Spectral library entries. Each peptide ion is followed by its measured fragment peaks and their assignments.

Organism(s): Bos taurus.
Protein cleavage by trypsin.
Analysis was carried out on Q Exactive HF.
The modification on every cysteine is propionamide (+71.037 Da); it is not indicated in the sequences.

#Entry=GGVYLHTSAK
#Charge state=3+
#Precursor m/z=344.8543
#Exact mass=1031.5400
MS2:
* 72.081 <28.2> [imm V]
* 74.060 <2.9> [y1^2+]
* 84.045 <5.2>
* 84.081 <11.9> [imm K-NH3]
* 86.097 <100.0> [imm L/I]
* 87.056 <8.0> [a2]
* 102.055 <3.6>
* 104.053 <3.9>
* 110.072 <11.7> [imm H]
* 115.050 <4.2> [b2]
* 120.081 <7.1>
* 129.102 <21.7> [y1-H2O]
* 130.086 <8.1> [y1-NH3]
* 131.118 <7.5>
* 136.076 <21.9> [imm Y]
* 147.113 <16.0> [y1]
* 157.134 <3.3>
* 158.093 <3.2>
* 159.113 <15.8>
* 166.061 <3.1>
* 173.129 <2.5>
* 175.119 <13.7>
* 183.113 <1.9>
* 187.108 <2.5>
* 197.129 <2.5>
* 201.123 <2.9> [y2-NH3]
* 212.956 <2.1>
* 212.982 <2.2>
* 215.139 <4.6>
* 218.150 <2.1> [y2]
* 225.124 <2.6>
* 229.129 <1.9>
* 232.141 <2.1>
* 235.144 <2.3>
* 242.150 <3.6>
* 246.156 <1.9>
* 249.159 <6.5>
* 263.141 <2.7> [y5-H2O^2+]
* 272.147 <4.7> [y5^2+]
* 276.166 <2.0>
* 278.664 <3.7>
* 288.204 <2.5>
* 299.138 <2.2>
* 308.665 <1.9>
* 315.130 <2.2>
* 328.689 <3.4> [y6^2+]
* 331.187 <3.1>
* 336.168 <2.8>
* 359.239 <3.5>
* 405.209 <3.1>
* 406.228 <4.8> [y4]
* 410.221 <5.8> [y7^2+]
* 418.265 <2.2>
* 445.276 <3.0>
* 446.272 <26.1>
* 501.245 <8.6>
* 513.274 <4.2>
* 543.287 <6.0> [y5]
* 556.316 <4.4>
* 557.304 <6.9>
* 574.327 <16.0>
* 591.289 <4.9>
* 616.322 <3.8>
* 656.373 <2.4> [y6]
Assignment confidence: confident

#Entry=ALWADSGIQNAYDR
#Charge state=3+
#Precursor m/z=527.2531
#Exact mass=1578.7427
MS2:
* 110.699 <14.4>
* 117.273 <16.4>
* 120.065 <17.5>
* 120.081 <28.3>
* 129.102 <34.7>
* 136.075 <71.8> [imm Y]
* 138.325 <15.2>
* 143.118 <14.9>
* 157.134 <74.5> [a2]
* 159.091 <100.0> [imm W]
* 175.119 <66.1> [y1]
* 185.129 <33.9> [b2]
* 185.164 <21.2>
* 212.102 <15.7>
* 230.113 <27.4>
* 231.097 <26.9>
* 235.144 <36.8>
* 240.097 <17.2>
* 248.123 <20.7>
* 272.179 <15.1>
* 290.146 <26.0> [y2]
* 358.173 <17.8>
* 373.149 <17.7> [internal WAD]
* 377.178 <20.8>
* 453.209 <53.2> [y3]
* 524.245 <31.5> [y4]
* 564.267 <19.6>
* 623.091 <14.9>
* 638.289 <54.3> [y5]
* 701.318 <22.9> [b7]
* 749.321 <34.7> [y6-NH3]
* 766.347 <52.2> [y6]
Assignment confidence: confident

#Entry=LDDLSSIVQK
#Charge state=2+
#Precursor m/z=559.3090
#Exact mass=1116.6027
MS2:
* 84.045 <10.9> [imm Q-NH3]
* 84.081 <23.0> [imm K-NH3]
* 86.097 <100.0> [imm L/I]
* 87.056 <4.3>
* 88.040 <2.7> [imm D]
* 101.071 <7.7> [imm Q]
* 102.055 <6.2>
* 104.053 <2.2>
* 110.071 <11.4>
* 120.081 <19.6>
* 129.066 <2.3>
* 129.102 <52.6> [y1-H2O]
* 130.086 <10.0> [y1-NH3]
* 136.076 <18.2>
* 141.102 <2.5>
* 143.118 <3.1>
* 147.113 <14.7> [y1]
* 157.133 <3.0>
* 158.092 <2.6>
* 159.077 <2.5>
* 159.092 <4.0>
* 169.133 <2.7>
* 171.113 <3.2>
* 173.128 <6.5>
* 175.119 <8.4>
* 183.112 <4.6>
* 185.091 <4.0>
* 185.165 <3.5> [internal IV-CO]
* 187.144 <5.1>
* 199.180 <3.2>
* 201.123 <14.9> [a2]
* 212.102 <3.0>
* 213.087 <7.3>
* 213.160 <2.7> [internal IV]
* 215.138 <2.8>
* 226.118 <3.1>
* 228.134 <3.0> [internal VQ]
* 229.118 <11.5> [b2]
* 234.144 <2.8>
* 235.119 <3.4>
* 249.159 <3.6>
* 258.144 <6.6> [y2-NH3]
* 272.171 <13.1>
* 275.170 <3.9> [y2]
* 288.202 <2.2>
* 294.181 <2.6>
* 321.175 <3.5>
* 344.146 <13.1> [b3]
* 374.239 <4.8> [y3]
* 377.197 <3.2>
* 419.121 <2.2>
* 490.277 <2.4>
* 510.219 <2.7>
* 572.610 <2.2>
* 574.354 <3.8> [y5]
* 621.316 <3.5>
* 661.389 <9.7> [y6]
* 712.298 <3.6>
* 724.298 <2.5>
* 774.467 <2.7> [y7]
* 781.379 <2.2>
* 889.502 <7.4> [y8]
* 890.489 <2.5>
* 1004.518 <4.1> [y9]
Assignment confidence: confident